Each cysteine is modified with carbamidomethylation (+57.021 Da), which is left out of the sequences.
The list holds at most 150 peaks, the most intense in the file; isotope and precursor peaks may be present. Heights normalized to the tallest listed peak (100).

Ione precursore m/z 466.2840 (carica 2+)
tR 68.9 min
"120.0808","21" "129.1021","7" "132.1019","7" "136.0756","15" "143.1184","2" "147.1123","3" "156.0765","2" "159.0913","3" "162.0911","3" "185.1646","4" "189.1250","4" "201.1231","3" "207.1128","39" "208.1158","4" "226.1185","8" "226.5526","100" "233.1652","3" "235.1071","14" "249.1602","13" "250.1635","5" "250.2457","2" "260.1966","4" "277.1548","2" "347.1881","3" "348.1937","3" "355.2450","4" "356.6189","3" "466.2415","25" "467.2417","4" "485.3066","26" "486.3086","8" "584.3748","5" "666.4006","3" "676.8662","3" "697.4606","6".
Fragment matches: 147.1123 is y1; 260.1966 is y2; 485.3066 is y4; 584.3748 is y5; 697.4606 is y6; 235.1071 is b2; 129.1021 is y1-H2O; 207.1128 is a2; 120.0808 is immonium F; 208.1158 is a2 13C; 486.3086 is y4 13C
Suggested sequence: SFLVPQLK [99%]
Mods: none
Monoisotopic mass: 930.5539 Da
Precursor mass error: -0.4 ppm
Share of listed intensity explained: 38%
Bond coverage: 5 of 7
Neutral mass: 930.553 Da
Order taken from the database: S1-F2, P5-Q6

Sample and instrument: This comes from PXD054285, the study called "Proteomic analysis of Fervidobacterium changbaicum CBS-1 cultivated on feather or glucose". Organism of origin: Fervidobacterium changbaicum. Conditions of this sample: strain: CBS-1; genome: CP026721. Peptides were produced with trypsin as the protease. Measurements were performed with Orbitrap Exploris 480 as the instrument.